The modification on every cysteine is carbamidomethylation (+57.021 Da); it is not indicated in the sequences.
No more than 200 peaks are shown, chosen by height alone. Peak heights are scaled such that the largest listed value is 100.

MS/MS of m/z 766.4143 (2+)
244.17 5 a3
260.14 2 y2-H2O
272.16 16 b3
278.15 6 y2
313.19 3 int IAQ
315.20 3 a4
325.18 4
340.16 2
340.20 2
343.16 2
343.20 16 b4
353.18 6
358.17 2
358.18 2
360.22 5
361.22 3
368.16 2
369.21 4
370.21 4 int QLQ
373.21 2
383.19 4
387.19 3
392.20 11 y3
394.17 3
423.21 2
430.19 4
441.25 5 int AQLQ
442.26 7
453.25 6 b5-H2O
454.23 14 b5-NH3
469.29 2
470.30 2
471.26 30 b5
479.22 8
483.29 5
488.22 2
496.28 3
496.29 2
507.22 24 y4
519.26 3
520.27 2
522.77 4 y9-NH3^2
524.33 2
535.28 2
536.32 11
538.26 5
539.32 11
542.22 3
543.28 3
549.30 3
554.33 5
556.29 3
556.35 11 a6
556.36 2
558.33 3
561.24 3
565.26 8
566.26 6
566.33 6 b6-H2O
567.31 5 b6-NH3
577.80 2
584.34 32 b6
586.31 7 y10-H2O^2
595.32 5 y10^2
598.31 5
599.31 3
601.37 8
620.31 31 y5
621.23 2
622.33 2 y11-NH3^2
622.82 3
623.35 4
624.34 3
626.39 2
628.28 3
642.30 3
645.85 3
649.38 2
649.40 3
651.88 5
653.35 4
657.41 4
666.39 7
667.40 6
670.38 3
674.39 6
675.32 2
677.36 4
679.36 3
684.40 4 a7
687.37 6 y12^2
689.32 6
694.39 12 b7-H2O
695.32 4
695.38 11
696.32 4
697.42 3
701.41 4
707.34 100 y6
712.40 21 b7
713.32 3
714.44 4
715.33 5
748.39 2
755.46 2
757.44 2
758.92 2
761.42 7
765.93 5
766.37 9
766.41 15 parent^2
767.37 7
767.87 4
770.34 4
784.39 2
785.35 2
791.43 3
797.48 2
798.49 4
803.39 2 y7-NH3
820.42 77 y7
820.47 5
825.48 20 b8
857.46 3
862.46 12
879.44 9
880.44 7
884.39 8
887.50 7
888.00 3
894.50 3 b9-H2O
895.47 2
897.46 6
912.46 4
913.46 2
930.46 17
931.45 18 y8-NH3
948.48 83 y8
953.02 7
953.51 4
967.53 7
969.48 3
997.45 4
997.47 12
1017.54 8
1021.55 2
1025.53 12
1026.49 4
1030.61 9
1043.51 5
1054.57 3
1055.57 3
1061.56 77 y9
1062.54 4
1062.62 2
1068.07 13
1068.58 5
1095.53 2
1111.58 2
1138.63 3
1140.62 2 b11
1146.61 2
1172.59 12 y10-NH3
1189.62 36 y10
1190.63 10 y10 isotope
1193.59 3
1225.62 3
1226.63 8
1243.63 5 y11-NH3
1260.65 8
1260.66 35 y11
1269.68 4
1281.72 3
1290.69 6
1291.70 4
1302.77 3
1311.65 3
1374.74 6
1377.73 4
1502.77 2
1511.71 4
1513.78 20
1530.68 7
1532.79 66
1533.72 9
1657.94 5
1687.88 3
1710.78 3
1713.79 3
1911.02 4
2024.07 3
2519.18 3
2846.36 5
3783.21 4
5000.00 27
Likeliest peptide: TGIAQLQISLDNMK (0.99)
Modifications: none
Molecular formula: C65H114N18O22S
Calculated monoisotopic mass: 1530.8076 Da
Precursor error: +4.2 ppm
Matched intensity: 50%
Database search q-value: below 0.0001
Residues the ladder does not order: T1-G2, M13-K14

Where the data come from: Organism of origin: Adineta vaga. Conditions of this sample: material: whole animal soluble protein extract. Enzyme used for proteolysis: trypsin. The experiment used timsTOF Pro as its mass spectrometer.